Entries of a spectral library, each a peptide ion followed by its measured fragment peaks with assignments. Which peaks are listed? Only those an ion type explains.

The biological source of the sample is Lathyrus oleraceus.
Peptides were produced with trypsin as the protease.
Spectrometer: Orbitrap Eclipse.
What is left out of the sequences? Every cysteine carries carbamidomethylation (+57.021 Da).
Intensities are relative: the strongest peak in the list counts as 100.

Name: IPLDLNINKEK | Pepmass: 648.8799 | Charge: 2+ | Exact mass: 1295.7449
MZ	Height	Ion
129.102	9	y1-18
130.086	4	y1-17
147.113	6	y1
183.149	20	a2
211.144	12	b2
258.145	3	y2-18
276.156	3	y2
326.172	12	int(PLD)
404.251	3	y3
439.256	6	b4
487.270	4	y8^2
518.294	7	y4
543.813	6	y9^2
553.301	3	int(PLDLN)
583.335	4	y10-18^2
583.826	6	y10-17^2
592.339	100	y10^2
631.377	4	y5
639.870	3	prec-18^2
666.381	4	b6
745.425	20	y6
858.505	12	y7
973.531	29	y8
1086.614	21	y9
1183.669	8	y10
END
Match confidence: confident

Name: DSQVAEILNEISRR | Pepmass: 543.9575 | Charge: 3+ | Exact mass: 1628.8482
MZ	Height	Ion
101.071	6	Q immonium
175.071	9	a2
175.119	4	y1
185.056	5	b2-18
201.087	3	int(AE)
203.066	4	b2
313.115	9	b3-18
330.166	2	int(EIS)
331.126	5	b3
444.258	5	y7^2
500.800	16	y8^2
556.316	2	y9-18^2
565.321	21	y9^2
600.839	100	y10^2
650.373	75	y11^2
705.398	3	y12-18^2
705.890	22	y12-17^2
714.402	25	y12^2
757.395	5	y6-17
870.478	5	y7-17
END
Match confidence: confident

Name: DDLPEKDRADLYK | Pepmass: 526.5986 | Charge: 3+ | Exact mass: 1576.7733
MZ	Height	Ion
129.102	8	y1-18
130.086	8	y1-17
136.076	7	Y immonium
147.113	9	y1
199.108	3	int(PE-28)
203.066	7	a2
227.103	3	int(PE)
231.061	12	b2
310.177	6	y2
344.146	2	b3
412.220	14	y10^3
423.261	6	y3
449.915	8	y11^3
470.226	1	int(PEKD)
504.779	6	y8^2
520.596	3	prec-18^3
560.295	1	y9-18^2
569.298	7	y9^2
578.269	6	b10^2
608.821	5	y10-18^2
617.826	100	y10^2
634.810	2	b11^2
665.363	1	y11-18^2
674.368	12	y11^2
731.881	2	y12^2
765.425	2	y6
862.443	2	y7-18
880.453	3	y7
1008.545	4	y8
1137.586	3	y9
END
Match confidence: confident

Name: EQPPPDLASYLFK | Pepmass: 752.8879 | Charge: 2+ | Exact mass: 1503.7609
MZ	Height	Ion
102.055	1	a1
120.081	3	F immonium
129.102	2	y1-18
130.086	2	y1-17
136.076	1	Y immonium
147.113	3	y1
167.118	2	int(PP-28)
195.113	2	int(PP)
213.087	2	int(PD)
240.098	11	b2-18
241.082	4	b2-17
258.109	10	b2
294.182	6	y2
310.140	1	int(PPD)
407.194	3	int(PPPD)
407.266	2	y3
494.262	1	int(PPDLA)
520.278	2	int(PPPDL)
527.286	12	y9^2
570.330	1	y4
575.813	78	y10^2
581.293	1	int(PPDLAS)
591.315	2	int(PPPDLA)
624.339	100	y11^2
657.362	3	y5
728.398	4	y6
956.510	4	y8
1053.563	30	y9
1132.605	1	y10-18
1150.615	24	y10
1229.661	1	y11-18
1247.669	31	y11
END
Match confidence: confident

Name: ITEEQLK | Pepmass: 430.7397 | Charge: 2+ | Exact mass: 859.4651
MZ	Height	Ion
74.060	1	T immonium
84.044	9	E-18 immonium
84.081	5	K-17 immonium
86.096	100	L/I immonium
101.071	6	Q immonium
102.055	1	E immonium
129.102	9	y1-18
130.086	5	y1-17
147.113	8	y1
187.144	20	a2
197.129	4	b2-18
203.103	5	int(TE-28)
213.087	3	int(TE-18)
214.156	2	int(QL-28)
215.139	6	b2
231.098	10	int(TE)
240.098	6	int(EQ-18)
241.082	5	int(EE-18)
242.151	2	int(QL)
242.187	2	y2-18
258.109	8	int(EQ)
259.093	2	int(EE)
260.197	13	y2
326.172	1	b3-18
342.130	1	int(TEE-18)
360.141	7	int(TEE)
369.141	11	int(EEQ-18)
370.246	6	y3-18
371.230	8	y3-17
387.152	10	int(EEQ)
388.256	7	y3
488.200	11	int(TEEQ)
499.288	6	y4-18
500.240	1	int(EEQL)
517.299	15	y4
573.289	2	a5
583.274	2	b5-18
601.284	4	b5
628.331	7	y5-18
646.343	27	y5
729.378	3	y6-18
730.363	1	y6-17
747.388	51	y6
END
Match confidence: confident

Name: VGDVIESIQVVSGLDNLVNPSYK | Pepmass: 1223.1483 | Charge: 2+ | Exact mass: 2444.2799
MZ	Height	Ion
129.102	11	a2
136.075	10	Y immonium
212.103	12	int(NP)
228.134	9	int(QV)
243.133	11	int(IE)
272.124	75	b3
310.176	21	y2
329.182	14	int(SIQ)
343.159	9	int(LDN)
343.199	36	a4
371.193	24	b4
373.169	9	int(SGLD)
385.208	27	int(GDVI)
397.210	23	y3
456.284	10	a5
476.248	11	y4-18
484.274	14	b5
494.262	100	y4
591.279	14	y5-17
608.305	63	y5
682.340	25	b7-18
700.357	14	b7
707.371	22	y6
795.426	13	b8-18
813.422	10	b8
934.500	16	y8
941.498	13	b9
1049.516	13	y9
1219.628	15	y11
1289.639	10	y12-17
1306.667	25	y12
1307.665	31	y12 M+1
1405.728	24	y13
1406.730	25	y13 M+1
1504.796	12	y14
1505.806	14	y14 M+1
END
Match confidence: confident